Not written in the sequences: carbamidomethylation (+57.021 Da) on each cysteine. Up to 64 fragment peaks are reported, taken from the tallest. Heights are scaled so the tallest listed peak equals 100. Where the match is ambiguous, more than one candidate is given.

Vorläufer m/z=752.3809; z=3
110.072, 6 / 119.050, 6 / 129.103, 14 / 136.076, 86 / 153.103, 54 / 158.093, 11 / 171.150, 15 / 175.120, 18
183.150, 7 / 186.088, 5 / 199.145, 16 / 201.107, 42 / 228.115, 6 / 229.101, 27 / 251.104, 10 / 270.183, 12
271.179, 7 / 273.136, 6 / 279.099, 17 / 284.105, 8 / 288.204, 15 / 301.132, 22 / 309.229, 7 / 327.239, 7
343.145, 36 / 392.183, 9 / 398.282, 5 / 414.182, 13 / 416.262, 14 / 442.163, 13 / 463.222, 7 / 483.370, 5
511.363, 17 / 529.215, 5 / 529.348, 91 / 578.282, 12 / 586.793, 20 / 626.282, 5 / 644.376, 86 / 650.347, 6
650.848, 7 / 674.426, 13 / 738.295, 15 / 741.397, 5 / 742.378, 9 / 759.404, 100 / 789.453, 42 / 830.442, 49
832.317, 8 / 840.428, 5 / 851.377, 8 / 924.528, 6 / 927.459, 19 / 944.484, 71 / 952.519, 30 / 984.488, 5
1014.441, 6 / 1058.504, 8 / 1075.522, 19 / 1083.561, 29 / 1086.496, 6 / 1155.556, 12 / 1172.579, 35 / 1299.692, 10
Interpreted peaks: y1 175.120, y2 288.204, y3 416.262, y4 529.348, y5 644.376, y6 759.404, y7 830.442, y8 944.484, y9 1075.522, y10 1172.579, y10^2 586.793, b3 327.239, b4 398.282, b5 511.363, b6 674.426, b7 789.453, b8 952.519, b9 1083.561, y1-NH3 158.093, y2-NH3 271.179, y6-H2O 741.397, y6-NH3 742.378, y8-NH3 927.459, y9-NH3 1058.504, y10-NH3 1155.556, y10-NH3^2 578.282, b3-H2O 309.229, a5 483.370, a8 924.528, int VV-CO 171.150, int NA 186.088, int VV 199.145, int MP-CO 201.107, int MP 229.101, int YD-CO 251.104, int VVA 270.183, int YD 279.099, int PMN 343.145, int LYD 392.183, int PMNA 414.182, int YDY 442.163, int ALYD 463.222, immonium Y 136.076
Peptide candidates:
1. KVVALYDYMPMNAN[+0.9840]DLQLR (99%)
Precursor error: +3.7 ppm | Share of listed intensity explained: 83% | Backbone bonds with an ion: 16 of 18 | From protein: Tyrosine-protein kinase BTK (BTK, Q06187) | Residues: 218-236 | Observed mass: 2254.121 Da | Residues whose order the peaks leave open: K1-V3

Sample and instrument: Origin (species): Homo sapiens. The digestion used trypsin. Precursors were fragmented using HCD.